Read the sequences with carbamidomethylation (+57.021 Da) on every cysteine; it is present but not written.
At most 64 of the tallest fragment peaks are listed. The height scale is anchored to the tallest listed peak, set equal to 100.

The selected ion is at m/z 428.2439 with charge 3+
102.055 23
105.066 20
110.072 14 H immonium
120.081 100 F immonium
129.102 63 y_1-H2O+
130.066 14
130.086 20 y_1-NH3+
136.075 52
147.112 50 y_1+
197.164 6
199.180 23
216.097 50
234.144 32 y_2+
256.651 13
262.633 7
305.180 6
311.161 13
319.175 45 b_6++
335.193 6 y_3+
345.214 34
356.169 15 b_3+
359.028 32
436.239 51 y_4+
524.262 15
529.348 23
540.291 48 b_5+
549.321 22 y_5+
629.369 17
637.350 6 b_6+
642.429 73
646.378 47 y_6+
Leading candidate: AFHALPPLTTSK (prob. 99%)
Modified residues: none
Calculated mass: 1281.7081 Da
Precursor mass error: +1.4 ppm
Explained intensity: 55%
Bonds covered: 8 of 11
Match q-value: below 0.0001
From protein: DNA polymerase I (polA, Q88RK6)
Location: 18-29
Species: Pseudomonas putida
Order not fixed by the main ion series: A1-H3, A4-L5

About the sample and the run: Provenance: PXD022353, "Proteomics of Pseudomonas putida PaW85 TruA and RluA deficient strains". Source species: Pseudomonas putida KT2440. Experimental condition: strain: PaW85 (KT2440 isogenic); material: whole cells; genotype: truA deletion; medium: M9 glucose + casamino acids; time: mid-log phase. Cleavage enzyme: trypsin. The instrument used was LTQ Orbitrap XL.